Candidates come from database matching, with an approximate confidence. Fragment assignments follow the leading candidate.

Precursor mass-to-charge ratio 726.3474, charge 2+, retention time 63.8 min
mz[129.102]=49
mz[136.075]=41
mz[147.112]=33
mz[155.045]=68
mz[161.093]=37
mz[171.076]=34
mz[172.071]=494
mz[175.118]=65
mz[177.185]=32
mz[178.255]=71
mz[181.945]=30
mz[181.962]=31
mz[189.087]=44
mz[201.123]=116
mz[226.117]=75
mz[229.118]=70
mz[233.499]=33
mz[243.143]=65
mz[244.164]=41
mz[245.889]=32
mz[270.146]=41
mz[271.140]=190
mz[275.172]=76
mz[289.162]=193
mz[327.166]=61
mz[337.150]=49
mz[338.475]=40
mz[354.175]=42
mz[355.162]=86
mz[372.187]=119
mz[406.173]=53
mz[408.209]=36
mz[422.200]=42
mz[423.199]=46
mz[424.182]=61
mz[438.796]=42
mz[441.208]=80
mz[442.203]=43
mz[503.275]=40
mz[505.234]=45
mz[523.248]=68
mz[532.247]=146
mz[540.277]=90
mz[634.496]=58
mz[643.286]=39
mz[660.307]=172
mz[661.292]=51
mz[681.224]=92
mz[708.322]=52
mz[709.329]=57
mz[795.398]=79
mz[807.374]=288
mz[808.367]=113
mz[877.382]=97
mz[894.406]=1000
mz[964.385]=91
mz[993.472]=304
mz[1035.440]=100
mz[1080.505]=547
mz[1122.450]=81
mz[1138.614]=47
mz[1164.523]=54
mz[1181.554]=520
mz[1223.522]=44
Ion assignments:
894.41,y7
1080.51,y9
1181.55,y10
172.07,b2
993.47,y8
807.37,y6
289.16,y2
271.14,b3
660.31,y5
532.25,y4
372.19,b4
201.12,internal VT
877.38,y7-NH3
540.28,b6-H2O
355.16,b4-NH3
441.21,b5-H2O
155.05,b2-NH3
175.12,y1
243.14,a3
1164.52,y10-NH3
189.09,internal TS
354.18,b4-H2O
161.09,internal TS-CO
171.08,internal TS-H2O
Best hit: GNVTSVSFQQDNR, probability 0.99
Molecular formula: C59H94N20O23 | Calculated monoisotopic mass: 1450.6801 Da | Precursor neutral mass: 1450.680 Da

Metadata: The sample: organism: Saccharomyces cerevisiae. Enzyme used for proteolysis: trypsin. Dissociation method: HCD.